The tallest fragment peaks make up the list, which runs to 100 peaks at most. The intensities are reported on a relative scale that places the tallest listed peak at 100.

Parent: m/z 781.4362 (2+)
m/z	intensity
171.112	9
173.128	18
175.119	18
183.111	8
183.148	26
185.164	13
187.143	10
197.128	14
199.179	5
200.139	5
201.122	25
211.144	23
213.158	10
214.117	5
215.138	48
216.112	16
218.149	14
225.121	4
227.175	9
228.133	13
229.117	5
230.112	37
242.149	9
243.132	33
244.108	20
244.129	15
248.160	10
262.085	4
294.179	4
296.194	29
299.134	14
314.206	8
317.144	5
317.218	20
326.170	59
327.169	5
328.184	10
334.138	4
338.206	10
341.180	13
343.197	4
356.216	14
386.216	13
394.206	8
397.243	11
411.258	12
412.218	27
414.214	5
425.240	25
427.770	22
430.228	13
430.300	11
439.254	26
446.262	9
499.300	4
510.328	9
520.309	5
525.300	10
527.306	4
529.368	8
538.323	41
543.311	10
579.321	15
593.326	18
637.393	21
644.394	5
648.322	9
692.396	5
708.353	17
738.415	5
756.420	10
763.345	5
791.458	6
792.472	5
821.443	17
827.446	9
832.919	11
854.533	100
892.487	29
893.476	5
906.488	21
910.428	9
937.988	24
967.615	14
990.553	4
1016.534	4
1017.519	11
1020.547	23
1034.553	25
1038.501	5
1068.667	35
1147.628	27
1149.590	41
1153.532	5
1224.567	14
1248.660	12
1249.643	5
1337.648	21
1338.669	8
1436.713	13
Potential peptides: {"LSLVEQALEYLQR": "secure"}
Molecular formula: C70H116N18O22
Matched intensity: 17%
Cleavages seen: 9 of 12
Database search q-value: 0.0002
Source protein: Kinesin light chain (PTTT1_LOCUS17804, A0A8J9T1D7)
Observed mass: 1560.858 Da
Stretches of unproven order: L1-S2, Y10-Q12
Annotated peaks: 175.119 is y1, 579.321 is y4, 708.353 is y5, 821.443 is y6, 892.487 is y7, 1020.547 is y8, 1149.590 is y9, 1248.660 is y10, 201.122 is b2, 314.206 is b3, 183.111 is b2-H2O, 296.194 is b3-H2O, 173.128 is a2
Likely interfering peptide: EILLPIDIVIADKFDAEAETK [z=3] - 243.132 is b2, 248.160 is y2, 356.216 is b3, 648.322 is y6, 763.345 is y7, 1038.501 is y9, 1153.532 is y10, 1224.567 is y11, 1337.648 is y12, 1436.713 is y13

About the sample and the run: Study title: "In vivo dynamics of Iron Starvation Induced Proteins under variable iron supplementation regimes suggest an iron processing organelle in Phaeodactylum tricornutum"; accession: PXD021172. Material from Phaeodactylum tricornutum was analysed. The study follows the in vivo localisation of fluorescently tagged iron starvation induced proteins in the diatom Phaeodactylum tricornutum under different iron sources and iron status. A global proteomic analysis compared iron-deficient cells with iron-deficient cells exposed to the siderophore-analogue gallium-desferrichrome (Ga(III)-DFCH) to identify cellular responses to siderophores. The sample: material: cells. Proteins were subjected to digestion with trypsin. Data acquired on Q Exactive Plus.